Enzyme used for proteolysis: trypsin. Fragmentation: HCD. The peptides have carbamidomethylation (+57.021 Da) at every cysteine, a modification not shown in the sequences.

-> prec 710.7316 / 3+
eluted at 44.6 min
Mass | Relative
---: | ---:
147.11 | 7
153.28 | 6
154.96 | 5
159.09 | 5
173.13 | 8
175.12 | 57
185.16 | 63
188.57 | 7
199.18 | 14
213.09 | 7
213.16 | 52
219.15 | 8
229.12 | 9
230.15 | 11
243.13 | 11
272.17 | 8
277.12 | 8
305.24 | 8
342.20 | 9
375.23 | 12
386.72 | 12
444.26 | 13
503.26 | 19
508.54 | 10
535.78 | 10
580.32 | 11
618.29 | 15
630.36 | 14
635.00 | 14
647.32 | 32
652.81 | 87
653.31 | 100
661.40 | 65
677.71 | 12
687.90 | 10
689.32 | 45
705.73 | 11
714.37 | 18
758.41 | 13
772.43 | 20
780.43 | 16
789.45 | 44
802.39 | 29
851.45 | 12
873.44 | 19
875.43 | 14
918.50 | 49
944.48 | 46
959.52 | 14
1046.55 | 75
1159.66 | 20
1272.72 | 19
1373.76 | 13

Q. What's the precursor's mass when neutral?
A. It is 2129.173 Da, since (m/z − 1.00728) × 3 gives that value.

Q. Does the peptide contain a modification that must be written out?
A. No.

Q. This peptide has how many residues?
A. Peptide length = 18 residues.

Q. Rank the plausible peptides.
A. VLETKWTLLQEQGTKTVR (high)

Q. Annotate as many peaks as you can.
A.
1046.55	y9
661.40	y6
185.16	a2
175.12	y1
213.16	b2
918.50	y8
789.45	y7
772.43	y7-NH3
1272.72	y11
780.43	y13²⁺
959.52	y16²⁺
1373.76	y12
386.72	y7-NH3²⁺
677.71	y17³⁺
375.23	y3
580.32	y10²⁺
230.15	int TK
243.13	int LE
342.20	b3
159.09	W immonium